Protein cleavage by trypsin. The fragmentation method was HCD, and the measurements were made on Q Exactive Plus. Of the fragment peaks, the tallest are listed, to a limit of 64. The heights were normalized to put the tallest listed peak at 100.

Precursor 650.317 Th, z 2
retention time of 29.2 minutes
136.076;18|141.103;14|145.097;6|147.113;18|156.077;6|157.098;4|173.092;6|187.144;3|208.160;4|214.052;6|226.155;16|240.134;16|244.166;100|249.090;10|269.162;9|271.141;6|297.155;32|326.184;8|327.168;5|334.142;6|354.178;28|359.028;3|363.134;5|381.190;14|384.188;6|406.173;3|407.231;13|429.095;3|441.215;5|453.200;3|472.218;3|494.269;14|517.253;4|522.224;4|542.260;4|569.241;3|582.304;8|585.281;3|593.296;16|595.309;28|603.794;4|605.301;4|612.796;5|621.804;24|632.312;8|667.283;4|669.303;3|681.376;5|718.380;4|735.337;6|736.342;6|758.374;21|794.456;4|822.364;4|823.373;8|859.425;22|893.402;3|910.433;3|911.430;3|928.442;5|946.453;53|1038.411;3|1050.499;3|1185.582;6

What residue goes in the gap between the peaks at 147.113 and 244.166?
They sit 97.053 apart, and that matches proline (P) (residue mass 97.053).

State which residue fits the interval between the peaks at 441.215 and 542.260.
Spacing 101.045 -> threonine (T), residue mass 101.048.

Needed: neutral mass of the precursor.
With 1.00728 as the proton mass, (m/z − 1.00728) × 2 = 1298.619 Da.

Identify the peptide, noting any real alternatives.
(pyro)-QK(gg)STYTSYPK
How sure: almost certain, 99%

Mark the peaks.
136.076,imm(Y)
147.113,y1
226.155,y2-H2O
244.166,y2
326.184,a2
354.178,b2
407.231,y3
441.215,b3
453.200,int(STYT)
494.269,y4
542.260,b4
595.309,y5
758.374,y6
859.425,y7
893.402,b7
928.442,y8-H2O
946.453,y8

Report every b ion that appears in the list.
b2, b3, b4 and b7.

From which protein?
Hepatocyte growth factor-regulated tyrosine kinase substrate (HGS, O14964), residues 282 to 291.

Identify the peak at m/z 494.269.
The peak at m/z 494.269 is y4: the last 4 residues (SYPK), charge 1+.